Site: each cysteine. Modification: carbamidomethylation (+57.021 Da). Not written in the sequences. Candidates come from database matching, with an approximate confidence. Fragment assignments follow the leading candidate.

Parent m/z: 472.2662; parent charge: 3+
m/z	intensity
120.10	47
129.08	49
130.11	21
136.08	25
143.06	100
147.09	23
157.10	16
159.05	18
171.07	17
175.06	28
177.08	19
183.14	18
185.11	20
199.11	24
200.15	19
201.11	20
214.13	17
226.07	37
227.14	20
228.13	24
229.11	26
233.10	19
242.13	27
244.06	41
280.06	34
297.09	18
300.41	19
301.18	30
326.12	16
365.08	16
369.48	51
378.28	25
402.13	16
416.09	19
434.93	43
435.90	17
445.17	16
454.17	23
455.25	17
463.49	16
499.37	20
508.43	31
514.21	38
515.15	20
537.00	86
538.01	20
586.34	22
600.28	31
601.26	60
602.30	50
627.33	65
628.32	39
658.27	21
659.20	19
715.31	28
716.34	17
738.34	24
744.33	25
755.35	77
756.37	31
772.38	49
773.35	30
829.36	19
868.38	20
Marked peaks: 147.09 [y1], 514.21 [y4], 627.33 [y5], 755.35 [y6], 378.28 [y6 2+], 868.38 [y7], 434.93 [y7 2+], 537.00 [y9 2+], 129.08 [y1-H2O], 226.07 [y2-H2O], 738.34 [y6-NH3], 244.06 [y2 or b2], 499.37 [b9-H2O 2+ or y8-H2O 2+], 508.43 [y8 2+ or b9 2+], 586.34 [b10 2+ or y10 2+], 120.10 [immonium F], 756.37 [y6 13C]
Leading candidate: ENVGFIQLNRPK (confidence 0.99)
Theoretical neutral mass: 1413.7728 Da | Precursor mass error: +2.8 ppm | From protein: Enoyl-CoA hydratase, mitochondrial (A0A913Y3E0)

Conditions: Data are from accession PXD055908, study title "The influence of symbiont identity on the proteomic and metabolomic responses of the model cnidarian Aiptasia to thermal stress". Species of origin: Exaiptasia diaphana. Experimental condition: material: host tissue fraction (symbionts removed). Proteins were digested with trypsin. Tandem mass spectra were obtained on Orbitrap Fusion Lumos by means of HCD fragmentation. Low-resolution MS/MS; allow 0.5 m/z on fragment masses.